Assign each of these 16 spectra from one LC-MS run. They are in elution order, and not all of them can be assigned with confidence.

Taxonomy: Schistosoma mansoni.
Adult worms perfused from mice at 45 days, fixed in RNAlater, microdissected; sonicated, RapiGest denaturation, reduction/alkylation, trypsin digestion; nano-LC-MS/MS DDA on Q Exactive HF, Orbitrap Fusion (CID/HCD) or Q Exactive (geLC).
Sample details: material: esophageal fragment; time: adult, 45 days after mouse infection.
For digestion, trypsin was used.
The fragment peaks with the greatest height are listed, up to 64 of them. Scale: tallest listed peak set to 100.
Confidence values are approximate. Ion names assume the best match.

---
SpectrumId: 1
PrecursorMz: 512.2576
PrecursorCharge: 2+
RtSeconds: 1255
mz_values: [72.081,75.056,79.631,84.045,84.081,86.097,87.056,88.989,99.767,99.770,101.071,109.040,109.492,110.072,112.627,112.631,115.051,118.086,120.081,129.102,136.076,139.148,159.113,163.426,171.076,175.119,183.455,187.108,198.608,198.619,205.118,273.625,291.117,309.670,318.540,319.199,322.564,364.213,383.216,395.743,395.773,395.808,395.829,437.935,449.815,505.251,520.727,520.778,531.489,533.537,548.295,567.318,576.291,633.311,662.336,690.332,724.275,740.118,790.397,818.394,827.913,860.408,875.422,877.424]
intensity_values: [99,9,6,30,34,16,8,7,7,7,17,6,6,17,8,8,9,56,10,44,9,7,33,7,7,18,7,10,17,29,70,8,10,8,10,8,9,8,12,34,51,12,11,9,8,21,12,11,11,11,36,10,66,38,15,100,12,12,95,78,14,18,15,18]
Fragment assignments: {"V immonium": 72.081, "Q-NH3 immonium": 84.045, "Q immonium": 101.071, "y1": 118.086, "Y immonium": 136.076, "y2-H2O": 187.108, "y2": 205.118, "b4": 505.251, "a5": 548.295, "b5": 576.291, "b6": 633.311, "a7": 662.336, "b7": 690.332, "a8": 790.397, "b8": 818.394}
Sequences that fit:
1. RGQYAGGQSV as its M+1 isotope 0.99
Protein: Sulfhydryl oxidase (A0A5K4FC78) | Position in protein: 581-590

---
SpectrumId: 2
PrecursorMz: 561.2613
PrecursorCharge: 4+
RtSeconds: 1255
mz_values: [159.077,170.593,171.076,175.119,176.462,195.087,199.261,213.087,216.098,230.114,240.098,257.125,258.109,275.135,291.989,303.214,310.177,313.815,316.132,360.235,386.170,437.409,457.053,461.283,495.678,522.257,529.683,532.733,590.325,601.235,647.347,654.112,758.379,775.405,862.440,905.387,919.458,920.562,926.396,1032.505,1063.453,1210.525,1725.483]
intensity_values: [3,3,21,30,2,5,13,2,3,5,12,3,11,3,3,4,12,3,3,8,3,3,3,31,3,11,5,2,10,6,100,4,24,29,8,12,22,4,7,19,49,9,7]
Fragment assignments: {"internal TG": 159.077, "internal P(ox)G": 171.076, "y1": 175.119, "b2": 195.087, "internal SQ": 216.098, "internal P(ox)GS-H2O": 240.098, "internal P(ox)GS": 258.109, "y2": 303.214, "y3": 360.235, "internal P(ox)GSQ": 386.170, "y4": 461.283, "y5": 590.325, "y6": 647.347, "y7-NH3": 758.379, "y7": 775.405, "y8": 862.440, "b9": 905.387, "y9": 919.458, "y10": 1032.505, "b11": 1063.453, "b12": 1210.525}
Sequences that fit:
1. HGDRGPP(ox)GDTGFP(ox)GSQGETGKR 0.70

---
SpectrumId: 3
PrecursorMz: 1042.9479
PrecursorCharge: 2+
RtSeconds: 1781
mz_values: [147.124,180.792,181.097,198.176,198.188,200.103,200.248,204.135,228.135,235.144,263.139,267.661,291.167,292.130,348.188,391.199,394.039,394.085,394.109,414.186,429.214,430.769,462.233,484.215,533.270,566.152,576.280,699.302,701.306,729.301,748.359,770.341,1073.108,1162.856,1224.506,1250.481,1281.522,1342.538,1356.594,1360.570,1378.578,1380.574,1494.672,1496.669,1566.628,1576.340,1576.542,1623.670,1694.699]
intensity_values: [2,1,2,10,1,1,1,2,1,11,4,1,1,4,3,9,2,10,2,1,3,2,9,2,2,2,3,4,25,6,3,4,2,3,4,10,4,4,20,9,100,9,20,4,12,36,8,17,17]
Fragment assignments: {"internal QA": 200.103, "y2": 204.135, "a2": 235.144, "b2": 263.139, "y3": 291.167, "internal YQ": 292.130, "y4": 348.188, "b3": 391.199, "b4": 462.233, "y7": 533.270, "b6": 576.280, "y10": 748.359, "y14": 1224.506, "y15": 1281.522, "y16-H2O": 1360.570, "y16": 1378.578, "y18": 1566.628, "b17": 1623.670, "y20": 1694.699}
Sequences that fit:
1. VYQAGGMPGGMHEASGAGGGSGK + a sodium ion in place of a proton (+21.982 Da) (site open) 0.90

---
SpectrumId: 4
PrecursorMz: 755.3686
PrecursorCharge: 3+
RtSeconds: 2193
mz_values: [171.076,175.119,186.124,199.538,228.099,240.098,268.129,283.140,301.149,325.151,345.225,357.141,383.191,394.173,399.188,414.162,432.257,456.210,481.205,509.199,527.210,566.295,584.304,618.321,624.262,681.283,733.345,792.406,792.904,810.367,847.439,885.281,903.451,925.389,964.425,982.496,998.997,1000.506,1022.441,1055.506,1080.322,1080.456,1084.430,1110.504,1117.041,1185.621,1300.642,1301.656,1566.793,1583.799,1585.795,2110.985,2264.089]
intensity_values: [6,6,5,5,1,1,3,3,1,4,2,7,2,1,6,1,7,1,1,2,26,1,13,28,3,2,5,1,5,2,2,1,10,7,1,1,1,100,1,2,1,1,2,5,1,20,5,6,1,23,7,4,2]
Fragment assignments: {"internal P(ox)G": 171.076, "y1": 175.119, "internal GK": 186.124, "b3": 268.129, "y6-NH3^2": 301.149, "b4": 325.151, "y3": 345.225, "internal PSGD": 357.141, "internal PGLD": 383.191, "internal DP(ox)GI": 399.188, "y4": 432.257, "internal P(ox)GIDG": 456.210, "internal P(ox)GPSGD": 527.210, "y12-H2O^2": 584.304, "y6": 618.321, "b8": 681.283, "y7": 733.345, "y16^2": 792.406, "y9": 903.451, "y10-H2O": 982.496, "y10": 1000.506, "y22^2": 1055.506, "y12": 1185.621, "y13": 1300.642, "y13 iso1": 1301.656, "y16": 1583.799, "p": 2264.089}
Sequences that fit:
1. GPP(ox)GPSGDP(ox)GIDGKPGLDGESGLR 0.65
2. GP(ox)PGPSGDP(ox)GIDGKPGLDGESGLR 0.10

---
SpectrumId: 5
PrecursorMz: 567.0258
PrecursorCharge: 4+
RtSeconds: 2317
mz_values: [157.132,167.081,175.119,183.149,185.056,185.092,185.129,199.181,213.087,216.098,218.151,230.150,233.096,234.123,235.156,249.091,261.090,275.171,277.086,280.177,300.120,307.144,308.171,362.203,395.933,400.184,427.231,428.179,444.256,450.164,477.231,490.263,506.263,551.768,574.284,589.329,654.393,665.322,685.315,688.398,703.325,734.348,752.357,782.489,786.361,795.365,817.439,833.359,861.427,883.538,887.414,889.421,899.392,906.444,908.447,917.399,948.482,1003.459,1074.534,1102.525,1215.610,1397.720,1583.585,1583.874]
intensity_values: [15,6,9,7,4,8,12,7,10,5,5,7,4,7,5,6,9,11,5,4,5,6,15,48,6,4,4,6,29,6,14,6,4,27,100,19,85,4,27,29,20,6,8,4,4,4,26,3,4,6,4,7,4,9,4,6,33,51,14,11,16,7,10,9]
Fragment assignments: {"internal PD-CO": 185.092, "internal PD": 213.087, "internal SGA": 216.098, "y2": 218.151, "internal TM(ox)": 249.091, "y3": 275.171, "internal M(ox)E": 277.086, "a2": 280.177, "internal PDS": 300.120, "b2": 308.171, "y4": 362.203, "internal PDSGA": 428.179, "y5": 477.231, "b9^2": 551.768, "y6": 574.284, "b5": 665.322, "y7-H2O": 685.315, "y7": 703.325, "b6-H2O": 734.348, "b6": 752.357, "y8-CH4SO": 786.361, "a7": 861.427, "y9-CH4SO": 887.414, "b7": 889.421, "b8": 1003.459, "a9": 1074.534, "b9": 1102.525, "b10": 1215.610, "b12-H2O": 1397.720}
Sequences that fit:
1. (cam)-LHEDLSHNVLVTM(ox)EPDSGAK 0.65
2. LH(cam)EDLSHNVLVTM(ox)EPDSGAK 0.05

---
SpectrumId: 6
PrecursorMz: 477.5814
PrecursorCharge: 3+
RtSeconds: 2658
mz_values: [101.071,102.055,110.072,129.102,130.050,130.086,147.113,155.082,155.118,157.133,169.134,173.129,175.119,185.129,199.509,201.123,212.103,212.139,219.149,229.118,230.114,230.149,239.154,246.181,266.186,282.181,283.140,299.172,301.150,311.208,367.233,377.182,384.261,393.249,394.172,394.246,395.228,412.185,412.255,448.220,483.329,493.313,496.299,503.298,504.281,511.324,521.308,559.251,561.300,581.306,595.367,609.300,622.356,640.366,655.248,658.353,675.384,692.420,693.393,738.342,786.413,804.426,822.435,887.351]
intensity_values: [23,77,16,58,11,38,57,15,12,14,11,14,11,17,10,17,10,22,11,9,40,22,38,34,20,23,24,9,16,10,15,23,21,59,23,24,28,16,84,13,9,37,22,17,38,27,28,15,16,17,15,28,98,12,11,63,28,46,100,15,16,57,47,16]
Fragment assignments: {"Q immonium": 101.071, "E immonium": 102.055, "y1-H2O": 129.102, "y1-NH3": 130.086, "y1": 147.113, "internal VE-CO": 201.123, "internal TQ-H2O": 212.103, "b2-H2O": 212.139, "internal VE": 229.118, "internal TQ": 230.114, "b2": 230.149, "y2": 246.181, "internal ATQ-H2O": 283.140, "b3-H3PO4": 299.172, "internal ATQ": 301.150, "internal TQF": 377.182, "y3": 393.249, "b4-H3PO4": 412.255, "internal ATQF": 448.220, "y4-H2O": 503.298, "y4-NH3": 504.281, "b5-H3PO4": 511.324, "y4": 521.308, "a5": 581.306, "b5": 609.300, "y5": 622.356, "b6-H3PO4": 640.366, "y6-H2O": 675.384, "y6": 693.393, "b6": 738.342, "y7-H2O": 804.426, "y7": 822.435}
Sequences that fit:
1. KTS(ph)LVEATQFVK 0.95
Protein: RRM domain-containing protein (A0A5K4F3L3) | Position in protein: 71-82

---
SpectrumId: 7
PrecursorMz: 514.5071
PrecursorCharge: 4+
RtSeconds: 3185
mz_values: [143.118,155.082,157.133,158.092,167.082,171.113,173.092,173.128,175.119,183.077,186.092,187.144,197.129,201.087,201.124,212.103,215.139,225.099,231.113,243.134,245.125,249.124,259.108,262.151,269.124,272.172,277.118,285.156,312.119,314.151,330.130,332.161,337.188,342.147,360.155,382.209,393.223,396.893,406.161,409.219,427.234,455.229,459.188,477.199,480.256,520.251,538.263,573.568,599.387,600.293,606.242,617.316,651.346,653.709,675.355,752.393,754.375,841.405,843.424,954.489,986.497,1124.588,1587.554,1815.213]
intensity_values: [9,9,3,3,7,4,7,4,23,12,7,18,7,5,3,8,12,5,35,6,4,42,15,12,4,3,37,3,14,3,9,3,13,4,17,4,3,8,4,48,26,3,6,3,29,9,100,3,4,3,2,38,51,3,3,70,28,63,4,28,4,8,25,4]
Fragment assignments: {"y1-NH3": 158.092, "a2": 173.092, "y1": 175.119, "b2-H2O": 183.077, "b2": 201.087, "internal PNG": 269.124, "internal NGL": 285.156, "b3-H2O": 312.119, "b3": 330.130, "internal IPNG": 382.209, "y3": 393.223, "internal EFE": 406.161, "b4-H2O": 459.188, "b4": 477.199, "y4": 480.256, "y5-NH3": 600.293, "b5": 606.242, "y5": 617.316, "y6": 754.375, "y7": 841.405, "y8": 954.489, "y10": 1124.588}
Sequences that fit:
1. EAEFEIPNGLISHHSFAR as its M+1 isotope 0.70
2. EAEFEIPN(deam)GLISHHSFAR 0.25

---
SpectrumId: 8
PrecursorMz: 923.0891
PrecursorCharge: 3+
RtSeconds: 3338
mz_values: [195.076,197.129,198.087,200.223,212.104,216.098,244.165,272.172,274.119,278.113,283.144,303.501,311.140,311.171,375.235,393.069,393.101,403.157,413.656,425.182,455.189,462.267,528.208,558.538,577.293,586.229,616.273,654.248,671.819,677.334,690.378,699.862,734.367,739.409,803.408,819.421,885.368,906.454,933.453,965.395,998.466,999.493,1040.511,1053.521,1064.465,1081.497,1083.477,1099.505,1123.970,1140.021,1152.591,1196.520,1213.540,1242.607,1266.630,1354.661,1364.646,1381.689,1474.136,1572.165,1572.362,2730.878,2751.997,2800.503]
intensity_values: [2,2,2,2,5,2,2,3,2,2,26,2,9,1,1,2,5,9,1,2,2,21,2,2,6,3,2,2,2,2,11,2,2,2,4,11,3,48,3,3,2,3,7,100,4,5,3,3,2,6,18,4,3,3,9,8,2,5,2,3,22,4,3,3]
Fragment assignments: {"b2-H2O": 198.087, "b2": 216.098, "b3-H2O": 311.171, "y3": 375.235, "internal NSNS": 403.157, "y4": 462.267, "y5": 577.293, "y12^2": 677.334, "y6": 690.378, "y7": 819.421, "y8": 906.454, "y9": 1053.521, "b11-H2O": 1081.497, "b11": 1099.505, "y10": 1152.591, "b12-NH3": 1196.520, "b12": 1213.540, "y11": 1266.630}
Sequences that fit:
1. QSLSSGHESSVNSNSNVFSELDSLSR 0.90
Protein: VHS-domain-containing protein (A0A5K4FER3) | Position in protein: 465-490

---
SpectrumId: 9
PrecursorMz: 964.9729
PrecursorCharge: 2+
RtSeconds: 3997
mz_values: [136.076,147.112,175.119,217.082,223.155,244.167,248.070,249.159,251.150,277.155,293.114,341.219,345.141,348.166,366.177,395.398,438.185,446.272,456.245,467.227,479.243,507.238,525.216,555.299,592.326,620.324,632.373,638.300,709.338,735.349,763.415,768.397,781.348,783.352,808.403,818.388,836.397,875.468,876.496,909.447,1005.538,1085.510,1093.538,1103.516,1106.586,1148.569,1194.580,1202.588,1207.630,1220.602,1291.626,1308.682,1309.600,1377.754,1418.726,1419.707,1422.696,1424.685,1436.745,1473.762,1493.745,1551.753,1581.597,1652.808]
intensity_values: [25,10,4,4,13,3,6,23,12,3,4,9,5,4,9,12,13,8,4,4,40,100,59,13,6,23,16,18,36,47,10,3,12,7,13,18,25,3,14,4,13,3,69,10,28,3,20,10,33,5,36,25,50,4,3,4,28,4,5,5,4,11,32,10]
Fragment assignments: {"y1": 147.112, "internal DT": 217.082, "internal IH-CO": 223.155, "internal SC(cam)": 248.070, "internal IH": 251.150, "internal HLD": 366.177, "y3": 438.185, "internal PSTVA": 456.245, "b8^2": 467.227, "a4": 479.243, "b4": 507.238, "y4": 525.216, "a5": 592.326, "b5": 620.324, "y5": 638.300, "y6": 709.338, "b6": 735.349, "y7": 808.403, "b7-H2O": 818.388, "b7": 836.397, "y8": 909.447, "y10": 1093.538, "b10-H2O": 1103.516, "y11": 1194.580, "b11-H2O": 1202.588, "b11": 1220.602, "b12": 1291.626, "y12": 1309.600, "y13": 1422.696}
Sequences that fit:
1. C(pyrocam)IIHLDTPSTVAISC(cam)MK 0.70

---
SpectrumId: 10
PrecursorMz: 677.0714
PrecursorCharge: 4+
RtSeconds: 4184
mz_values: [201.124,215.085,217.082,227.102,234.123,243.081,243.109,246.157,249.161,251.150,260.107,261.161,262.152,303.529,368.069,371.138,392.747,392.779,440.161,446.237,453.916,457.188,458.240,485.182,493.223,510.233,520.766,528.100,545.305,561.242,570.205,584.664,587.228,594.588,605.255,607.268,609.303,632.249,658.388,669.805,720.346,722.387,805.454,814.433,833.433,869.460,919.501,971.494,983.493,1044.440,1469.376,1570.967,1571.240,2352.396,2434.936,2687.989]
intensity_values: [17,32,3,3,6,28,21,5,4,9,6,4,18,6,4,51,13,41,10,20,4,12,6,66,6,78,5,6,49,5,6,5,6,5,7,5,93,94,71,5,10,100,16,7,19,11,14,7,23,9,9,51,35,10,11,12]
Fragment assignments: {"b2": 201.124, "y3": 493.223, "y4": 607.268, "y5": 720.346, "y6": 833.433}
Sequences that fit:
1. TVQAEGDHFLYLAEC(cam)HLINC(cam)WK as its M+1 isotope 0.60

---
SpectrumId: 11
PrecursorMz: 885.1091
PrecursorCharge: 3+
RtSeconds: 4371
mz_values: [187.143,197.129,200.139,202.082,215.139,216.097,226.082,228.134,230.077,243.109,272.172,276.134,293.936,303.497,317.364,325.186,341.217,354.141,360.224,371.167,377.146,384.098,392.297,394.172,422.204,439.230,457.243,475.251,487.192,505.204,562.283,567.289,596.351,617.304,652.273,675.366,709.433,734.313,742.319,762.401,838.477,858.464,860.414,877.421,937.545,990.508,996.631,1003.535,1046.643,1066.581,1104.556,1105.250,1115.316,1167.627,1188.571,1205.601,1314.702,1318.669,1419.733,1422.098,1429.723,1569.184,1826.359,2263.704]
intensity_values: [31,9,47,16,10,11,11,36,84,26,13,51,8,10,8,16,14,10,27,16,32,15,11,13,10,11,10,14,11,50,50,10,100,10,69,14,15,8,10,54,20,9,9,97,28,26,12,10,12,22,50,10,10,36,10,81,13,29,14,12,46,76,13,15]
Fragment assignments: {"internal LT-CO": 187.143, "internal LT-H2O": 197.129, "internal VQ-CO": 200.139, "a2": 202.082, "internal LT": 215.139, "internal TN": 216.097, "internal VQ": 228.134, "b2": 230.077, "internal QN": 243.109, "internal FQ": 276.134, "y3": 360.224, "internal QNQ": 371.167, "b3": 377.146, "y4-H2O": 457.243, "y4": 475.251, "b4-H2O": 487.192, "b4": 505.204, "y5": 562.283, "b5": 652.273, "y6": 675.366, "b6-NH3": 734.313, "y7": 762.401, "y8": 877.421, "y9": 990.508, "y10": 1104.556, "y11-NH3": 1188.571, "y11": 1205.601, "y13": 1419.733}
Sequences that fit:
1. (cam)-GDFQFVQNQLTITNLDSLSDNVK 0.70

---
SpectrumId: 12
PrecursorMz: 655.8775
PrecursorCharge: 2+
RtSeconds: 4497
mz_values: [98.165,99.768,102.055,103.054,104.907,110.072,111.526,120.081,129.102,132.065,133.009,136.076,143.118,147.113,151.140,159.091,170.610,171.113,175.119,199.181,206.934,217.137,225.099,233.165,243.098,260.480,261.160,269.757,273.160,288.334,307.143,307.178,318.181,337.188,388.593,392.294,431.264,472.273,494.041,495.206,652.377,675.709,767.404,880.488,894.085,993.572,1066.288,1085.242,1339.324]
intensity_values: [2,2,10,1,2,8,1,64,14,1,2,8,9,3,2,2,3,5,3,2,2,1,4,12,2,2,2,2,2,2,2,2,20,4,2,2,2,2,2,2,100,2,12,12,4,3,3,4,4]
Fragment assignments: {"F immonium": 120.081, "a2": 143.118, "b2": 171.113, "y1": 175.119, "internal LF-CO": 233.165, "internal LF": 261.160, "b3": 318.181, "b4": 431.264, "y6": 652.377, "y7": 767.404, "y8": 880.488, "y9": 993.572}
Sequences that fit:
1. GLFIIDPN(-nh3)GILR 0.70

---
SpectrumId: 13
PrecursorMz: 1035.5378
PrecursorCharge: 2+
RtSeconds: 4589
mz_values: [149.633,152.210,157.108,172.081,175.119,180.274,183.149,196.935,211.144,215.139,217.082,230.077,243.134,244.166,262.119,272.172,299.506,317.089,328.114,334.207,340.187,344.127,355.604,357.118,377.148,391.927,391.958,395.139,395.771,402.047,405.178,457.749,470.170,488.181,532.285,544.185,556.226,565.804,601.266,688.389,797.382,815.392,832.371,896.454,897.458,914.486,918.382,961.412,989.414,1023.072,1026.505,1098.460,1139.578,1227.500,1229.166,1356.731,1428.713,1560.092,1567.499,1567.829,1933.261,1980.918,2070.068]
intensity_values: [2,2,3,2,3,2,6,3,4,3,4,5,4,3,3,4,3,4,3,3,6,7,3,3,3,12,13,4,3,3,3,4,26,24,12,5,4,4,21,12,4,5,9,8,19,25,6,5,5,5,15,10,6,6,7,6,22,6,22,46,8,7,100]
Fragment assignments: {"y1-H2O": 157.108, "y1": 175.119, "y2": 272.172, "internal LEP": 340.187, "b3": 344.127, "b5-H2O": 470.170, "b5": 488.181, "y4": 532.285, "b6": 601.266, "y5": 688.389, "b8-H2O": 797.382, "b8": 815.392, "b9-H2O": 896.454, "y7-NH3": 897.458, "y7": 914.486, "y8-NH3": 1026.505, "y9-NH3": 1139.578, "y11": 1356.731, "p": 2070.068}
Sequences that fit:
1. C(pyrocam)ISSGLLTVLEPERPYPR 0.70

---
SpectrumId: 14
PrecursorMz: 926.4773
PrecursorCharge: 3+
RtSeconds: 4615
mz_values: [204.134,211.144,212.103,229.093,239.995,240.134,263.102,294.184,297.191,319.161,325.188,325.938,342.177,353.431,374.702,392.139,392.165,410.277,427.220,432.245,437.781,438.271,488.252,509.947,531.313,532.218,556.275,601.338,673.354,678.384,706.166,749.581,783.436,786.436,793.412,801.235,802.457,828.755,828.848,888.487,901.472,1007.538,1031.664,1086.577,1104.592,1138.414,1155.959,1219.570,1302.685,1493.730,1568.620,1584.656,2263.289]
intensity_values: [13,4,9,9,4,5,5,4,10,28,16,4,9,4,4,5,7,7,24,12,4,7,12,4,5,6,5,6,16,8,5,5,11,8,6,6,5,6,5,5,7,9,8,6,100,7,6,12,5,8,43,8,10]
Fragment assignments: {"y2": 204.134, "b2": 211.144, "internal PGG": 212.103, "internal NN": 229.093, "internal DF": 263.102, "a4": 297.191, "y3": 319.161, "b4": 325.188, "internal NIN": 342.177, "a5": 410.277, "internal PTID": 427.220, "y4": 432.245, "b5": 438.271, "internal PGGIY": 488.252, "y5": 531.313, "b6": 601.338, "internal PTIDFV": 673.354, "y6": 678.384, "b8-H2O": 783.436, "y7": 793.412, "b9": 888.487, "y9": 1007.538, "y10-H2O": 1086.577, "y10": 1104.592, "b12": 1219.570}
Sequences that fit:
1. LPGGIYTVSC(cam)GNINNLPTIDFVIN(deam)GK 0.99

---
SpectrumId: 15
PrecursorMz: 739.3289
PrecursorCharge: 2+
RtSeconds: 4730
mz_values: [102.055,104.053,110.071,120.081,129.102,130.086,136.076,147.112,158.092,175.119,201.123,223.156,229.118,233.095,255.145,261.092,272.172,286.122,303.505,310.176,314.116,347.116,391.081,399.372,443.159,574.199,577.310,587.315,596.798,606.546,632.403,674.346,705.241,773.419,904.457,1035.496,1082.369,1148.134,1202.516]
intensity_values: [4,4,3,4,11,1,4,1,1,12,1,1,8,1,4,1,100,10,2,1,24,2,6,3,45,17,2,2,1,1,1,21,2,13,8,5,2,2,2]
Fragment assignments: {"E immonium": 102.055, "M immonium": 104.053, "y1-NH3": 158.092, "y1": 175.119, "internal SI": 201.123, "internal VE": 229.118, "internal EM-CO": 233.095, "y2-NH3": 255.145, "internal EM": 261.092, "y2": 272.172, "a3": 286.122, "b3": 314.116, "b4": 443.159, "b5": 574.199, "y5": 587.315, "y6": 674.346, "b6": 705.241, "y7": 773.419, "y8": 904.457, "y9": 1035.496}
Sequences that fit:
1. C(pyrocam)AVEMMVSSIDPR 0.70

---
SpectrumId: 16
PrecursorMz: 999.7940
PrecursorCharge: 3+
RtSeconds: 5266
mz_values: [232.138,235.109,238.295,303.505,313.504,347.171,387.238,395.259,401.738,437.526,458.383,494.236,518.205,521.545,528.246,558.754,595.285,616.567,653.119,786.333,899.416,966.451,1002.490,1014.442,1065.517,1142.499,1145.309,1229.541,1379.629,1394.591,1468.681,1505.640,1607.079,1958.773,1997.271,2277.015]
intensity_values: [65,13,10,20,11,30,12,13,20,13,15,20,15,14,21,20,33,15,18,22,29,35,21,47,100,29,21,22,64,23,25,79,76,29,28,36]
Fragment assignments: {"y2": 232.138, "internal SF": 235.109, "y3": 347.171, "y4": 494.236, "b5": 528.246, "y5": 595.285, "b7": 786.333, "b8": 899.416, "y8": 966.451, "b9": 1014.442, "y9": 1065.517, "b10": 1142.499, "b11": 1229.541, "y12": 1379.629, "b13": 1505.640}
Sequences that fit:
1. M(ox)IIGD(-h2o)EELDQSFELGQEVEELTFDGR 0.60
2. M(ox)IIGDE(-h2o)ELDQSFELGQEVEELTFDGR 0.10
3. M(ox)IIGDEE(-h2o)LDQSFELGQEVEELTFDGR 0.10